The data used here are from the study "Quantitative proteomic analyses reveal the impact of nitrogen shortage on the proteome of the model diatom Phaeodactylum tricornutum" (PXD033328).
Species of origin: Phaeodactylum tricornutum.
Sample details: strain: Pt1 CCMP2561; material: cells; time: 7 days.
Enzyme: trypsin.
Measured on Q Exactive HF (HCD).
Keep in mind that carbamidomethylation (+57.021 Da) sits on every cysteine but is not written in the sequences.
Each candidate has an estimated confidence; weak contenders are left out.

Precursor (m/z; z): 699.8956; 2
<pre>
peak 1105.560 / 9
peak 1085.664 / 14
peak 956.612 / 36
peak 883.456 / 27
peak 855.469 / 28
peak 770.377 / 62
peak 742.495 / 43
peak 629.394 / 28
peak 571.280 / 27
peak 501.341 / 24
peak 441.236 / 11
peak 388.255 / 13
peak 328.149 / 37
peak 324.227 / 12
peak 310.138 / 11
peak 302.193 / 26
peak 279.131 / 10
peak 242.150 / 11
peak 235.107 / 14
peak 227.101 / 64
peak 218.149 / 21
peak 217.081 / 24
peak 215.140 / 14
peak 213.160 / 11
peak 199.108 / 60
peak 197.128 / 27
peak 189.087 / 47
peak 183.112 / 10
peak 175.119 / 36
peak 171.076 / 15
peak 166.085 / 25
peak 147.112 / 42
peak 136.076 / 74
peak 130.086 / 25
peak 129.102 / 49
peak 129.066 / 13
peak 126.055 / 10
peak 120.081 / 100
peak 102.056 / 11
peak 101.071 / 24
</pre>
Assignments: y1 +K = 147.112, y2 +A = 218.149, y4 +GL = 388.255, y5 +L = 501.341, y6 +Q = 629.394, y7 +I = 742.495, y9 +TL = 956.612, y10 +E = 1085.664, b2 +SE = 217.081, y1-H2O = 129.102, y1-NH3 = 130.086, a2 = 189.087, GLA internal = 242.150, PET-H2O internal = 310.138, PET internal = 328.149, PETL internal = 441.236, immonium Q = 101.071, immonium E = 102.056
Ranking:
1. SEPETLIQLGLAK	near certain, 99%
Chemical formula: C62H107N15O21
Error: +0.0 ppm
Cleavages seen: 9 of 12
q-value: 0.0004
Source protein: peptidylprolyl isomerase (PTTT1_LOCUS7101, A0A8J9T6F8)
Taxon: Phaeodactylum tricornutum